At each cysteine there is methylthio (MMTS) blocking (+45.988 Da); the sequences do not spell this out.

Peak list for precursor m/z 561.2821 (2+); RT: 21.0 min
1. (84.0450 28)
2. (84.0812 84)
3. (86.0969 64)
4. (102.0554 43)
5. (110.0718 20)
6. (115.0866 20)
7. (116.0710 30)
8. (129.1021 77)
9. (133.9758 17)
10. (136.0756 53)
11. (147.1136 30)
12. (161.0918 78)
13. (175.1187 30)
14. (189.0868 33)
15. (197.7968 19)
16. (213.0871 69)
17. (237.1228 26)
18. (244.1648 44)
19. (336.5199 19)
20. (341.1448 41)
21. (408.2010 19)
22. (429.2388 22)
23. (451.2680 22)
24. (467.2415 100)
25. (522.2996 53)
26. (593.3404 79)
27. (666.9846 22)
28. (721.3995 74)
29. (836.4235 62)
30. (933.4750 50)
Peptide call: TSPDQAALYR
Confidence in the match: very high
Elemental formula: C48H76N14O17
Error: -1.5 ppm
Protein: LOW QUALITY PROTEIN: peroxisomal multifunctional enzyme type 2 (LOC108253294, A0A1S4EJW6)
Residues: 168-177
Protein's organism: Diaphorina citri
Precursor neutral mass: 1120.550 Da
Assignments: [(175.1187, "y1"), (451.2680, "y3"), (522.2996, "y4"), (593.3404, "y5"), (721.3995, "y6"), (836.4235, "y7"), (933.4750, "y8"), (467.2415, "y8^2"), (189.0868, "b2"), (161.0918, "a2"), (213.0871, "int PD"), (341.1448, "int PDQ"), (84.0450, "immonium Q-NH3"), (86.0969, "immonium L/I"), (136.0756, "immonium Y")]

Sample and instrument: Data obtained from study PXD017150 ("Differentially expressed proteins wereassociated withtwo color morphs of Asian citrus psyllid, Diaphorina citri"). The origin of the sample is Diaphorina citri. For digestion, trypsin was used. Spectra were acquired on Q Exactive.